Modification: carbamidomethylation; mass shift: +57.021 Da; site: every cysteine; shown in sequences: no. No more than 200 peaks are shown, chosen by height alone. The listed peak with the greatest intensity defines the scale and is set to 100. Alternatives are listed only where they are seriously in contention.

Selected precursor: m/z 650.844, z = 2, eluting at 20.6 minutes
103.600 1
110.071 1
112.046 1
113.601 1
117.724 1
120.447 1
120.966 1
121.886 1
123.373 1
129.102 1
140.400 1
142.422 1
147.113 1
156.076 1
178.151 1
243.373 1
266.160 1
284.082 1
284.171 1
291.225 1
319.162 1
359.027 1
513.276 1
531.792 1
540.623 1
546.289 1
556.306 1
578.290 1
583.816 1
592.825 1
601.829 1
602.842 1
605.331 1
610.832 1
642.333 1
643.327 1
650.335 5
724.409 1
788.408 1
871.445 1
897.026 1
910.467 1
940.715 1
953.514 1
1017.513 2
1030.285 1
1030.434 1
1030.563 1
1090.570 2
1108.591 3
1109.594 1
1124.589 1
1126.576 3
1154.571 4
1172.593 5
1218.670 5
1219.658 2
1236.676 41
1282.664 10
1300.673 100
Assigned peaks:
imm H	110.07
y1-H2O	129.10
y1	147.11
y2-H2O	266.16
y2	284.17
y4	513.28
b4	546.29
y9-NH3++	578.29
y5	642.33
b6-CH4SO	724.41
b6	788.41
b7-H2O	871.45
b8-CH4SO	953.51
b8	1017.51
b9-CH4SO	1090.57
y9-CH4SO	1108.59
y9-CH4SO isotope	1109.59
a9	1126.58
b9	1154.57
y9	1172.59
precursor	1300.67
Assignment: KM[Oxidation]RNLETQHK (high, 90%)
Modified residues: oxidation on M2 | Formula: C53H93N19O17S | Monoisotopic mass: 1299.6718 Da | Cleavages seen: 6 of 9 | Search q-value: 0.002 | Species: Homo sapiens | Residues the ladder does not order: M2-N4, T7-Q8

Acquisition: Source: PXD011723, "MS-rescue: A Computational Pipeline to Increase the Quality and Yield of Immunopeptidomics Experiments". Sample: Homo sapiens. Enzyme field: none; sample not digested. Instrument for these spectra: Orbitrap Fusion Lumos.